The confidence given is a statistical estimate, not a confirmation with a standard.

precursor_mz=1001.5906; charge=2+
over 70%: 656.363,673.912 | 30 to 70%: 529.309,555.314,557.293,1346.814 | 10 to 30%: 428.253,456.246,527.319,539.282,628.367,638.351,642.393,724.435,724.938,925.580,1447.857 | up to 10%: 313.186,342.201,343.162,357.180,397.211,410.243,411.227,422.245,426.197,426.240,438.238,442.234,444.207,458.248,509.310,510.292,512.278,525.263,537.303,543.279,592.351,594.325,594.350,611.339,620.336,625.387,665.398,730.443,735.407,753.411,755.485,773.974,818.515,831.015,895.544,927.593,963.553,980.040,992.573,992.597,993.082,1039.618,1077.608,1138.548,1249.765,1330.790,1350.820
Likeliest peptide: GGVELVTPPLNGLILPGVTR - near certain
PTMs: none
Monoisotopic mass: 2001.1623 Da
Backbone bonds with an ion: 10 of 19
Precursor neutral mass: 2001.167 Da
Marked peaks: b7 = 656.363; y13++ = 673.912; b6 = 555.314; y13 = 1346.814; y5 = 529.309; b5 = 456.246; y14++ iso1 = 724.938; a6 = 527.319; y6 = 642.393; a7 = 628.367; y14++ = 724.435; b7-H2O = 638.351; a5 = 428.253; y14 = 1447.857; y9 = 925.580; precursor-NH3++ = 993.082; b8 = 753.411; b4 = 343.162; y5-NH3 = 512.278; y10 = 1039.618; y12 = 1249.765; b5-H2O = 438.238; internal-VEL = 342.201; precursor-H2O++ = 992.573; y7 = 755.485; y13-NH3++ = 665.398; b8-H2O = 735.407; y15++ = 773.974; b11 = 1077.608; b6-H2O = 537.303; b10 = 963.553; y12++ = 625.387

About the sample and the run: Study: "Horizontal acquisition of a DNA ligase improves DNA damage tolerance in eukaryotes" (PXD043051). The biological source of the sample is Adineta vaga. Recorded for this sample: material: whole animal soluble protein extract. The protein sample was treated with trypsin for digestion. Analysis was carried out on timsTOF Pro.